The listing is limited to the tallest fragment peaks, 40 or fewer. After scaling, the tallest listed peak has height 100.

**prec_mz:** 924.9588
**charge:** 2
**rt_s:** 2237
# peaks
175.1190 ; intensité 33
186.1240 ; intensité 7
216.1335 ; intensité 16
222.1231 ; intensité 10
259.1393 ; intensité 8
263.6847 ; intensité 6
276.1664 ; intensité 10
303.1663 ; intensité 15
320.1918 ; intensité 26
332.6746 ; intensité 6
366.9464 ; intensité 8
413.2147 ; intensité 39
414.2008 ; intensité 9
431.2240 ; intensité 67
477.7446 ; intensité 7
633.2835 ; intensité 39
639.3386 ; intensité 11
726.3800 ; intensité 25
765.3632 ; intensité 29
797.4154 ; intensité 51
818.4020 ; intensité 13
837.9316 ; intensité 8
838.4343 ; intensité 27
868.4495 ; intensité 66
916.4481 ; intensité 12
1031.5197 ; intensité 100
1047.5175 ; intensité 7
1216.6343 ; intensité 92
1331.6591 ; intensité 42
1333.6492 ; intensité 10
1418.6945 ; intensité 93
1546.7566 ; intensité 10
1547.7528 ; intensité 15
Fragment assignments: 175.1190 -> y1 +R, 276.1664 -> y2 +T, 639.3386 -> y5 +SYL, 726.3800 -> y6 +S, 797.4154 -> y7 +A, 868.4495 -> y8 +A, 1031.5197 -> y9 +Y, 1216.6343 -> y11 +GK, 1331.6591 -> y12 +N(deam), 1418.6945 -> y13 +S, 1546.7566 -> y14 +Q, 837.9316 -> y15++ +K, 303.1663 -> b3 +SSK, 431.2240 -> b4 +Q, 633.2835 -> b6 +SN(deam), 818.4020 -> b8 +GK, 259.1393 -> y2-NH3, 765.3632 -> y14-NH3++, 413.2147 -> b4-H2O, 414.2008 -> b4-NH3, 916.4481 -> precursor-NH3++, 186.1240 -> int(GK), 216.1335 -> int(SK), 1547.7528 -> y14 13C
Interpretation: SSKQSN(deam)GKYAASSYLTR - high
Modifications: deamidation on N6
Elemental formula: C78H125N23O29
Calculated mass: 1847.9014 Da
Precursor error: +0.9 ppm
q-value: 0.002
Precursor neutral mass: 1847.903 Da
Residues whose order the peaks leave open: G7-K8, S13-L15

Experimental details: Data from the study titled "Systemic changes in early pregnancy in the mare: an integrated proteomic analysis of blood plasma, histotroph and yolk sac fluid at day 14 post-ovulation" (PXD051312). Sample organism: Equus caballus. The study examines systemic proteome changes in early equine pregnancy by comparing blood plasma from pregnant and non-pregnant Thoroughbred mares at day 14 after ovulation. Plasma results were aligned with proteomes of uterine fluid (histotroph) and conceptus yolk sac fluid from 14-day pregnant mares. Digestion: trypsin. The fragments were produced by HCD.